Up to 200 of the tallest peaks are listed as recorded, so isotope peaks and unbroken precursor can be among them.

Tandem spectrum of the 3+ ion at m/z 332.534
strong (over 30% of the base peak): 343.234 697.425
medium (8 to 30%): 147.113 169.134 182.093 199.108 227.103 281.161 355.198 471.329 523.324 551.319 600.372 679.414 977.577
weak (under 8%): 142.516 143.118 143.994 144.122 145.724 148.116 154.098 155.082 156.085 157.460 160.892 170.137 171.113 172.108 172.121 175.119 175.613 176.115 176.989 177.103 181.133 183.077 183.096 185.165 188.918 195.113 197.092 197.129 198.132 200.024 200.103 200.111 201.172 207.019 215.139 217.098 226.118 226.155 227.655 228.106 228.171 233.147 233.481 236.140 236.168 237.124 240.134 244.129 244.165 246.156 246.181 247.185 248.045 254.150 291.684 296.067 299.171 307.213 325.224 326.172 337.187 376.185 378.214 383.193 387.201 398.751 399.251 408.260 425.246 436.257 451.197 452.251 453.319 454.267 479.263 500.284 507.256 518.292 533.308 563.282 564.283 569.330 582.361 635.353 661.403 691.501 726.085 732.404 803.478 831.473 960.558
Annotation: 147.113: y1+; 246.181: y2+; 343.234: y3+; 172.121: y3++; 471.329: y4+; 236.168: y4++; 600.372: y5+; 697.425: y6+; 233.147: y6+++; 398.751: y7++; 200.103: b2+; 299.171: b3+; 425.246: b8++; 228.171: y2-H2O+; 325.224: y3-H2O+; 453.319: y4-H2O+; 227.655: y4-NH3++; 582.361: y5-H2O+; 291.684: y5-H2O++; 679.414: y6-H2O+; 182.093: b2-H2O+; 183.077: b2-NH3+; 281.161: b3-H2O+; 378.214: b4-H2O+; 507.256: b5-H2O+; 635.353: b6-H2O+; 732.404: b7-H2O+; 831.473: b8-H2O+; 172.108: a2+; 143.118: internal AV-CO; 169.134: internal VP-CO; 171.113: internal AV; 197.129: internal VP; 199.108: internal PE-CO; 226.155: internal KP; 227.103: internal PE; 326.172: internal VPE; 337.187: internal PEK-H2O; 355.198: internal PEK; 452.251: internal PEKP; 454.267: internal VPEK; 551.319: internal PEKPV; 144.122: internal AV-CO iso1; 148.116: y1+ iso1; 170.137: internal VP-CO iso1; 183.096: b2-H2O+ iso1; 198.132: internal VP iso1; 200.111: internal PE-CO iso1; 228.106: internal PE iso1; 233.481: y6+++ iso1; 247.185: y2+ iso1
Shortlist:
* QAVPEKPVK (secure)
Modified residues: none; Explained intensity: 79%; Cleavages seen: 7 of 8; Order taken from the database: Q1-A2

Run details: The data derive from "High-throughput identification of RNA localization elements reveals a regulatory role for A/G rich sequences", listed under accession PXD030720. The biological source of the sample is Mus musculus. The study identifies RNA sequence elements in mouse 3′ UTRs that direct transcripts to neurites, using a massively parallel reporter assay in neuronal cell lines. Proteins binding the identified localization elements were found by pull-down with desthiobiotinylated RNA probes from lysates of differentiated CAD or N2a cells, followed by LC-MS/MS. Recorded for this sample: material: RNA pull-down eluate from differentiated neuronal cell lysate; extract: desthiobiotinylated RNA affinity purification. The digestion used trypsin. Instrument of acquisition: Q Exactive HF. The software merged each recognised isotope cluster into one peak at charge 1.